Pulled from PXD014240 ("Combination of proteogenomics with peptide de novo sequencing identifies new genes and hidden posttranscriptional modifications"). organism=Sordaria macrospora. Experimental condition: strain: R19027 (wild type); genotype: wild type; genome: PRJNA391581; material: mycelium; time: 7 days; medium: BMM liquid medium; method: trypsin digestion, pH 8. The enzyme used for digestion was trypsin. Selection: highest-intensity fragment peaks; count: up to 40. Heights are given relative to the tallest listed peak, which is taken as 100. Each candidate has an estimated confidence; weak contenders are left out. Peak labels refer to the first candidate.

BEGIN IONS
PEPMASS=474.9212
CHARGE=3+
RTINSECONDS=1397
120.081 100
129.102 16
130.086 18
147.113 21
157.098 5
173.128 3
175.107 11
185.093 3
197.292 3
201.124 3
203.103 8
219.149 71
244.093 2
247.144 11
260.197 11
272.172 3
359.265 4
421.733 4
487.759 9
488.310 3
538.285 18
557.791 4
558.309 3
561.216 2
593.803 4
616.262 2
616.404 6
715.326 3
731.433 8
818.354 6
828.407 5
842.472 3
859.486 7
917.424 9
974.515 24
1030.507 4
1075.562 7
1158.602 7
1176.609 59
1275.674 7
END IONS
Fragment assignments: 147.113 y1 +K, 260.197 y2 +L, 359.265 y3 +V, 488.310 y4 +E, 616.404 y5 +K, 731.433 y6 +D, 859.486 y7 +Q, 974.515 y8 +D, 487.759 y8^2+, 1075.562 y9 +T, 538.285 y9^2+, 1176.609 y10 +T, 1275.674 y11 +V, 247.144 b2 +FV, 129.102 y1-H2O, 130.086 y1-NH3, 421.733 y7-NH3^2+, 1158.602 y10-H2O, 219.149 a2, 173.128 int. VT-CO, 175.107 int. TT-CO, 185.093 int. TT-H2O, 201.124 int. VT, 203.103 int. TT, 244.093 int. DQ, 120.081 imm(F)
ID: FVTTDQDKEVLK (99%)
PTMs: none
Elemental formula: C63H103N15O22
Matched intensity: 89%
Backbone bonds with an ion: 11 of 11
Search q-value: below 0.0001
From protein: ATP-dependent RNA helicase SUB2 (SMACR_05233, A0A8S8ZT97)
Location: 397-408
Measured neutral mass: 1421.742 Da